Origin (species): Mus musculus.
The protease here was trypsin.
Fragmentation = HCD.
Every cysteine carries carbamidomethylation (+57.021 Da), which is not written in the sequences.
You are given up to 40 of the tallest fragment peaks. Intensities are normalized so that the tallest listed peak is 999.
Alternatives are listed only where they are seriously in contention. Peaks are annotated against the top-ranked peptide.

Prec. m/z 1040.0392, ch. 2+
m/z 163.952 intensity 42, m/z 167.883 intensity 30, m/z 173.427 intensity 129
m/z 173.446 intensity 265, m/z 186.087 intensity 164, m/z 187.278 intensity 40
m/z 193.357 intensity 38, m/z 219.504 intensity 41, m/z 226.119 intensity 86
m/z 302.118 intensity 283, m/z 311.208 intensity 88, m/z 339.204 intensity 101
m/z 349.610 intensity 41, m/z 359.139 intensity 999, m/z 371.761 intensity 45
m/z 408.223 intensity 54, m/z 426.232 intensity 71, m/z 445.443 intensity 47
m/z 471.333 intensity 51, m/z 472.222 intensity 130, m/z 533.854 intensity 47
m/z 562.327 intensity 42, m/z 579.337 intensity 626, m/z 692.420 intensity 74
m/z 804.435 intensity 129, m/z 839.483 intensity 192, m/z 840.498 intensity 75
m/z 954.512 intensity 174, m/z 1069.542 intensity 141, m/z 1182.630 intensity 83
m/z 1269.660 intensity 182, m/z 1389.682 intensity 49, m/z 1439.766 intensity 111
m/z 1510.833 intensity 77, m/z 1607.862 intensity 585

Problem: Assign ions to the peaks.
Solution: 186.087 int QG | 226.119 int PAG | 302.118 b2 | 339.204 int GLPA | 359.139 b3 | 426.232 int PAGLS | 472.222 b4 | 579.337 y5 | 692.420 y6 | 804.435 y15²⁺ | 839.483 y7 | 954.512 y8 | 1069.542 y9 | 1182.630 y10 | 1269.660 y11 | 1439.766 y13 | 1607.862 y15

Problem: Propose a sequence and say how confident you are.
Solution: [Acetyl]-MQGLPAGLSLDDFIPGHLR
Posterior probability: 0.99

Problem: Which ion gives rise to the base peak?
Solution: The signal at m/z 359.139 corresponds to b3, namely the first 3 residues (MQG), charge 1+.

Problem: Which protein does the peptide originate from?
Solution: Vinexin (Sorbs3, Q9R1Z8), residues 54 to 72.